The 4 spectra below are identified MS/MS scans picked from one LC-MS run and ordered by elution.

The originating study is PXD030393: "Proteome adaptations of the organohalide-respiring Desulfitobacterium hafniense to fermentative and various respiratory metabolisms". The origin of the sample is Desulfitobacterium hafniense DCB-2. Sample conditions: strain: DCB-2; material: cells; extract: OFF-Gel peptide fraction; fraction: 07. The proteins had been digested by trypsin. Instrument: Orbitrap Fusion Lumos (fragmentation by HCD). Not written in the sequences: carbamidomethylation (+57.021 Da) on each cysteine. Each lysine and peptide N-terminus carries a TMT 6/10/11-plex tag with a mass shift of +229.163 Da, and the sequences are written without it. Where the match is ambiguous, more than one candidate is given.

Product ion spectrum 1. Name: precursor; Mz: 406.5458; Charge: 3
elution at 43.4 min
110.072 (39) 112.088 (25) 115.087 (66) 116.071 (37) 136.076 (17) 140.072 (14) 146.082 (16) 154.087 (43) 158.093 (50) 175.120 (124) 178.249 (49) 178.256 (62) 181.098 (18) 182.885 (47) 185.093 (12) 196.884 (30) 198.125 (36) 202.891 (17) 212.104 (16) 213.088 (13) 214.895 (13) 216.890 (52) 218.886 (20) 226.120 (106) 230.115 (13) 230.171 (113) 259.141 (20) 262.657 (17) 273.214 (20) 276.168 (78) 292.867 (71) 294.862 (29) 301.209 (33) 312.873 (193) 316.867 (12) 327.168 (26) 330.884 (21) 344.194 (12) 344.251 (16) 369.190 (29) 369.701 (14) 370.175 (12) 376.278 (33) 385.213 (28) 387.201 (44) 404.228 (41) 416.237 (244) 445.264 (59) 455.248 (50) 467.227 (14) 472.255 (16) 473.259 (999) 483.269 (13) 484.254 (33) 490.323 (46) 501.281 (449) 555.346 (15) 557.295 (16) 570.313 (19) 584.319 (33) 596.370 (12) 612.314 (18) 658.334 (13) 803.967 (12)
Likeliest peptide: ADGPM(+15.99)PQTR
Reliability: almost certain
Ions assigned:
110.072 (39)(none) 112.088 (25)(immonium R-NH3) 115.087 (66)(none) 116.071 (37)(none) 136.076 (17)(none) 140.072 (14)(none) 146.082 (16)(none) 154.087 (43)(none) 158.093 (50)(y1-NH3) 175.120 (124)(y1) 178.249 (49)(none) 178.256 (62)(none) 181.098 (18)(none) 182.885 (47)(none) 185.093 (12)(none) 196.884 (30)(none) 198.125 (36)(internal PQ-CO) 202.891 (17)(none) 212.104 (16)(internal QT-H2O) 213.088 (13)(none) 214.895 (13)(none) 216.890 (52)(none) 218.886 (20)(none) 226.120 (106)(internal PQ) 230.115 (13)(internal QT) 230.171 (113)(tag ion) 259.141 (20)(y2-NH3) 262.657 (17)(none) 273.214 (20)(a1) 276.168 (78)(y2) 292.867 (71)(none) 294.862 (29)(none) 301.209 (33)(b1) 312.873 (193)(none) 316.867 (12)(none) 327.168 (26)(internal PQT) 330.884 (21)(none) 344.194 (12)(none) 344.251 (16)(none) 369.190 (29)(none) 369.701 (14)(none) 370.175 (12)(none) 376.278 (33)(none) 385.213 (28)(p-CH4SO³⁺) 387.201 (44)(y3-NH3) 404.228 (41)(y3) 416.237 (244)(b2) 445.264 (59)(a3) 455.248 (50)(b3-H2O) 467.227 (14)(none) 472.255 (16)(none) 473.259 (999)(b3) 483.269 (13)(y4-H2O) 484.254 (33)(y4-NH3) 490.323 (46)(none) 501.281 (449)(y4) 555.346 (15)(none) 557.295 (16)(none) 570.313 (19)(b4) 584.319 (33)(y5-CH4SO) 596.370 (12)(none) 612.314 (18)(none) 658.334 (13)(none) 803.967 (12)(none)

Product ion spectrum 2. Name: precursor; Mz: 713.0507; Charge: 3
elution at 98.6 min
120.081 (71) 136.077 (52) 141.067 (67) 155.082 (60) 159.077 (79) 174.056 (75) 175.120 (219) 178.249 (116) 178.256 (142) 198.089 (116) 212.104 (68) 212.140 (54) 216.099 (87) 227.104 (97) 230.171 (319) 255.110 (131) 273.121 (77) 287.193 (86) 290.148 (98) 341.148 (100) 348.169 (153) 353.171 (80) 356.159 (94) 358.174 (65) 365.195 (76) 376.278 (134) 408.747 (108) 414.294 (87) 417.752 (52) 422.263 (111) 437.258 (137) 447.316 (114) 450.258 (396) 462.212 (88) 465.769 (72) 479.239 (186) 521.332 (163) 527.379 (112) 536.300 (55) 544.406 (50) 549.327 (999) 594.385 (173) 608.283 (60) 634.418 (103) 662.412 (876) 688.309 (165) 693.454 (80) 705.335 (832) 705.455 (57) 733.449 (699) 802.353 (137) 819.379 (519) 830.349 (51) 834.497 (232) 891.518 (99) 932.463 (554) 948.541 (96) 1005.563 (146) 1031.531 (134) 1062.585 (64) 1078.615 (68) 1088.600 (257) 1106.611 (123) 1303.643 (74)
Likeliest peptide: GYVIATGGGTVLNPENW(+3.99)R
Reliability: highly likely
Ions assigned:
120.081 (71)(none) 136.077 (52)(immonium Y) 141.067 (67)(internal TG-H2O) 155.082 (60)(none) 159.077 (79)(internal TG) 174.056 (75)(none) 175.120 (219)(y1) 178.249 (116)(none) 178.256 (142)(none) 198.089 (116)(internal TGG-H2O) 212.104 (68)(internal NP) 212.140 (54)(none) 216.099 (87)(internal TGG) 227.104 (97)(internal PE) 230.171 (319)(tag ion) 255.110 (131)(none) 273.121 (77)(internal TGGG) 287.193 (86)(b1) 290.148 (98)(none) 341.148 (100)(internal NPE) 348.169 (153)(y2-NH3) 353.171 (80)(y5²⁺) 356.159 (94)(none) 358.174 (65)(none) 365.195 (76)(y2) 376.278 (134)(none) 408.747 (108)(none) 414.294 (87)(none) 417.752 (52)(none) 422.263 (111)(a2) 437.258 (137)(none) 447.316 (114)(none) 450.258 (396)(b2) 462.212 (88)(y3-NH3) 465.769 (72)(none) 479.239 (186)(y3) 521.332 (163)(a3) 527.379 (112)(none) 536.300 (55)(none) 544.406 (50)(none) 549.327 (999)(b3) 594.385 (173)(none) 608.283 (60)(y4) 634.418 (103)(a4) 662.412 (876)(b4) 688.309 (165)(y5-NH3) 693.454 (80)(none) 705.335 (832)(y5) 705.455 (57)(a5) 733.449 (699)(b5) 802.353 (137)(y6-NH3) 819.379 (519)(y6) 830.349 (51)(none) 834.497 (232)(b6) 891.518 (99)(b7) 932.463 (554)(y7) 948.541 (96)(b8) 1005.563 (146)(b9) 1031.531 (134)(y8) 1062.585 (64)(none) 1078.615 (68)(a10) 1088.600 (257)(b10-H2O) 1106.611 (123)(b10) 1303.643 (74)(y12)

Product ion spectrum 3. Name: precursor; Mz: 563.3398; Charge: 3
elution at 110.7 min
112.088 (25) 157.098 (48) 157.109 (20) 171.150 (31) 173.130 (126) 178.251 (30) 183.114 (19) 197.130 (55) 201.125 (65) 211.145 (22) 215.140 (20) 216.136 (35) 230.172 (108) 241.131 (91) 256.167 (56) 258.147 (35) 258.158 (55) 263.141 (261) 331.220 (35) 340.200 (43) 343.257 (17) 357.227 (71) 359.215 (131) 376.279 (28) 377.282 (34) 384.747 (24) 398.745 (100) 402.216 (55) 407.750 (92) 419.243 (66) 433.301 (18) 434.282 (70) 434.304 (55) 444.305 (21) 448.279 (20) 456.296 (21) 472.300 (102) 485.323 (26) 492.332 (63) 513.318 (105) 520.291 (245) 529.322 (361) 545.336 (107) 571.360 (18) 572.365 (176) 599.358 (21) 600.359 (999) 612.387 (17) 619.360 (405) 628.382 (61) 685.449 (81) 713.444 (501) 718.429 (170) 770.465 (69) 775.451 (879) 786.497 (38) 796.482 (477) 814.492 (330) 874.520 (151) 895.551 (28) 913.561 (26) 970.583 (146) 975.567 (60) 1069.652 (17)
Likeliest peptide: ELGALTVGVVTRPF
Reliability: almost certain
Ions assigned:
112.088 (25)(immonium R-NH3) 157.098 (48)(internal VG) 157.109 (20)(none) 171.150 (31)(none) 173.130 (126)(internal TV-CO) 178.251 (30)(none) 183.114 (19)(internal TV-H2O) 197.130 (55)(internal LT-H2O) 201.125 (65)(internal TV) 211.145 (22)(none) 215.140 (20)(internal LT) 216.136 (35)(none) 230.172 (108)(tag ion) 241.131 (91)(none) 256.167 (56)(internal VGV) 258.147 (35)(internal TVG) 258.158 (55)(internal TR) 263.141 (261)(y2) 331.220 (35)(a1) 340.200 (43)(none) 343.257 (17)(none) 357.227 (71)(internal VTR) 359.215 (131)(b1) 376.279 (28)(none) 377.282 (34)(none) 384.747 (24)(none) 398.745 (100)(none) 402.216 (55)(y3-NH3) 407.750 (92)(none) 419.243 (66)(y3) 433.301 (18)(none) 434.282 (70)(none) 434.304 (55)(none) 444.305 (21)(a2) 448.279 (20)(none) 456.296 (21)(internal VVTR) 472.300 (102)(b2) 485.323 (26)(none) 492.332 (63)(none) 513.318 (105)(none) 520.291 (245)(y4) 529.322 (361)(b3) 545.336 (107)(none) 571.360 (18)(none) 572.365 (176)(a4) 599.358 (21)(none) 600.359 (999)(b4) 612.387 (17)(none) 619.360 (405)(y5) 628.382 (61)(none) 685.449 (81)(a5) 713.444 (501)(b5) 718.429 (170)(y6) 770.465 (69)(none) 775.451 (879)(y7) 786.497 (38)(a6) 796.482 (477)(b6-H2O) 814.492 (330)(b6) 874.520 (151)(y8) 895.551 (28)(b7-H2O) 913.561 (26)(b7) 970.583 (146)(b8) 975.567 (60)(y9) 1069.652 (17)(b9)

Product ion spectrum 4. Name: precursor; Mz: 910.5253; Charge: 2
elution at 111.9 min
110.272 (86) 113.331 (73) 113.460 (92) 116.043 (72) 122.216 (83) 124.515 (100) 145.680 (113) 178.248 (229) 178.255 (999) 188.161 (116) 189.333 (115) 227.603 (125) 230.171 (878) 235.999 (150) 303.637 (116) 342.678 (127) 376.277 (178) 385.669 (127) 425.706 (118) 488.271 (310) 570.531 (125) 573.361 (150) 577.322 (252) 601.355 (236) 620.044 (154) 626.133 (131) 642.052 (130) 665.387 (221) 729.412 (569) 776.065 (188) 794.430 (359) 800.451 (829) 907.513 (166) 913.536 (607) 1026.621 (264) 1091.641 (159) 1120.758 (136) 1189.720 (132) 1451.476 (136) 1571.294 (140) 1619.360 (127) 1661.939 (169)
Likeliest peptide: GSNLQALIEAW(+31.99)K
Reliability: highly likely
Ions assigned:
110.272 (86)(none) 113.331 (73)(none) 113.460 (92)(none) 116.043 (72)(none) 122.216 (83)(none) 124.515 (100)(none) 145.680 (113)(none) 178.248 (229)(none) 178.255 (999)(none) 188.161 (116)(none) 189.333 (115)(none) 227.603 (125)(none) 230.171 (878)(tag ion) 235.999 (150)(none) 303.637 (116)(none) 342.678 (127)(none) 376.277 (178)(y1) 385.669 (127)(none) 425.706 (118)(none) 488.271 (310)(b3) 570.531 (125)(none) 573.361 (150)(a4) 577.322 (252)(y2-NH3) 601.355 (236)(b4) 620.044 (154)(none) 626.133 (131)(none) 642.052 (130)(none) 665.387 (221)(y3) 729.412 (569)(b5) 776.065 (188)(none) 794.430 (359)(y4) 800.451 (829)(b6) 907.513 (166)(y5) 913.536 (607)(b7) 1026.621 (264)(b8) 1091.641 (159)(y7) 1120.758 (136)(none) 1189.720 (132)(none) 1451.476 (136)(none) 1571.294 (140)(none) 1619.360 (127)(none) 1661.939 (169)(none)